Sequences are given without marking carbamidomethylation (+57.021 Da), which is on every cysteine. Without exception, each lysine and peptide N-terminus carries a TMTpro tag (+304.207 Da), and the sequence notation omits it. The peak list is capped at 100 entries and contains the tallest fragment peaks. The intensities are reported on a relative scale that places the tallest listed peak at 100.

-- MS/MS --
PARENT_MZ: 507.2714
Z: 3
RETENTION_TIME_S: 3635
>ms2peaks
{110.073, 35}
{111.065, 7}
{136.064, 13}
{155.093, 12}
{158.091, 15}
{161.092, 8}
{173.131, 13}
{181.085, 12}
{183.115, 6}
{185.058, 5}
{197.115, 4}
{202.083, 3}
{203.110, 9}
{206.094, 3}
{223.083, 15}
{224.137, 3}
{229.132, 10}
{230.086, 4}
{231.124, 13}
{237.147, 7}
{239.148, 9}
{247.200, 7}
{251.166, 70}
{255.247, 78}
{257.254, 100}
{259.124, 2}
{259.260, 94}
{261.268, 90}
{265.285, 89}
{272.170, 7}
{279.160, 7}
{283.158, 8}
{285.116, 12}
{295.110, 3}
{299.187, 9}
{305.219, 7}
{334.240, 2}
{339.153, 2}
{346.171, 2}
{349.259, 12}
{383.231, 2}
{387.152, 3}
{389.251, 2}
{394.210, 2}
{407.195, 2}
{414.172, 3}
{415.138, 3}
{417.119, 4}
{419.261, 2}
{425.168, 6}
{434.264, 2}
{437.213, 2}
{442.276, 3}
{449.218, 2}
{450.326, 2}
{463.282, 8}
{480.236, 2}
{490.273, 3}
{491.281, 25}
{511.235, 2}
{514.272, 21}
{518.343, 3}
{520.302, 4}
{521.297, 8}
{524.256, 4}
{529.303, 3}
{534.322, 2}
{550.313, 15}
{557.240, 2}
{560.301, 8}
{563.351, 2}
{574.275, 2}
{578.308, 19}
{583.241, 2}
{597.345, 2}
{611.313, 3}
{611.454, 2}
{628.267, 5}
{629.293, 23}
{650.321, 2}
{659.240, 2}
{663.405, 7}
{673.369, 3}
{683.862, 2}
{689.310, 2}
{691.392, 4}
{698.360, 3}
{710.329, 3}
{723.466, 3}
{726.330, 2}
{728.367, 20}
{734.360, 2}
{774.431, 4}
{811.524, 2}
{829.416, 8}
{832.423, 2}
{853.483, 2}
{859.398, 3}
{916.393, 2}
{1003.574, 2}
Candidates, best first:
1. GESLTVDNQPR [0.99]
Modified residues: only the fixed ones
Elemental formula: C57[13C]7H107N17[15N]2O23
Mass error: -2.6 ppm
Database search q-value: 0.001
Assignments:
* 491.281 = b2+
* 629.293 = y5+
* 514.272 = y4+
* 728.367 = y6+
* 578.308 = b3+
* 158.091 = y1-NH3+
* 550.313 = a3+
* 463.282 = a2+
* 829.416 = y7+
* 560.301 = b3-H2O+
* 272.170 = y2+
* 691.392 = b4+
* 774.431 = b5-H2O+
* 334.240 = a1+

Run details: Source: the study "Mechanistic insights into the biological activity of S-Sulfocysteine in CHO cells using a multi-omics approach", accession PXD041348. Organism(s): Cricetulus griseus. Sample details: run type: fraction series; strain: CHO-K1 GS; material: cells; extract: tryptic peptides, high pH reversed-phase fraction; fraction: fraction 1. The digestion used trypsin. The spectra were recorded on timsTOF Pro.